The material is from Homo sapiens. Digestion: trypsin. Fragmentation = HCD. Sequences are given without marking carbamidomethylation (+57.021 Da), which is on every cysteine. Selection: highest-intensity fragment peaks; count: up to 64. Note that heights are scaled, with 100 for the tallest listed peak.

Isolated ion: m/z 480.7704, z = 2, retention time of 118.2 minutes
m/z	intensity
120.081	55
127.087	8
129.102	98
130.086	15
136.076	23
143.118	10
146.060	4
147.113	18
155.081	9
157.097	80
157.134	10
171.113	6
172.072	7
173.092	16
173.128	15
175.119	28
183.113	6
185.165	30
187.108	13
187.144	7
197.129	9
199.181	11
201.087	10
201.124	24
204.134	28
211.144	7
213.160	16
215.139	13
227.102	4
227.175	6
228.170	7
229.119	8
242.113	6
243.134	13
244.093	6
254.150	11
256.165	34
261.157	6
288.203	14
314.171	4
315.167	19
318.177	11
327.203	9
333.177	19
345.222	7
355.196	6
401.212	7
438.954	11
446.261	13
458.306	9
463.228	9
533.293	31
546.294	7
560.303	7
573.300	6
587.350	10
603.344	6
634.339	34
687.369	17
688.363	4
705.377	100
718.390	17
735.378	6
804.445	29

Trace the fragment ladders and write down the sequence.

The precursor ion (m/z 480.7704, charge 2+) has a neutral mass of 959.526 Da.

The y series is read from the C-terminus and starts from water plus a proton (19.018):
y1 147.113: +128.095 = K
y2 204.134: +57.021 = G
y3 333.177: +129.043 = E
y4 446.261: +113.084 = L/I
y5 533.293: +87.032 = S
y6 634.339: +101.046 = T
y7 705.377: +71.038 = A
y8 804.445: +99.068 = V
Between the last y ion and the whole peptide (MH+): 156.09 = possibly R, or G + V

From the N-terminus, the b series, with one proton (1.007) as its origin:
b 157.097: +156.090 = possibly R, or G + V
b 256.165: +99.068 = V
b 327.203: +71.038 = A

These steps get as far as <gap 156.090>VATSLEGK, leaving the gaps open. L is written for L/I.

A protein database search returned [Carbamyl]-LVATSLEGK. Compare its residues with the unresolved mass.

[Carbamyl]-L accounts for the 156.090 gap (calc. 156.090).
Total: 959.529 Da calculated, 959.526 Da from the precursor.

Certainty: 99%
Annotation:
129.102,a1
130.086,y1-17
143.118,internal VA-28
147.113,y1
155.081,internal AT-18
157.097,b1
171.113,internal VA
173.092,internal AT
173.128,internal SL-28
183.113,internal SL-18
187.108,y2-17
201.124,internal SL
204.134,y2
215.139,internal LE-28
228.170,a2
243.134,internal LE
256.165,b2
315.167,y3-18
327.203,b3
333.177,y3
446.261,y4
533.293,y5
634.339,y6
687.369,y7-18
705.377,y7
804.445,y8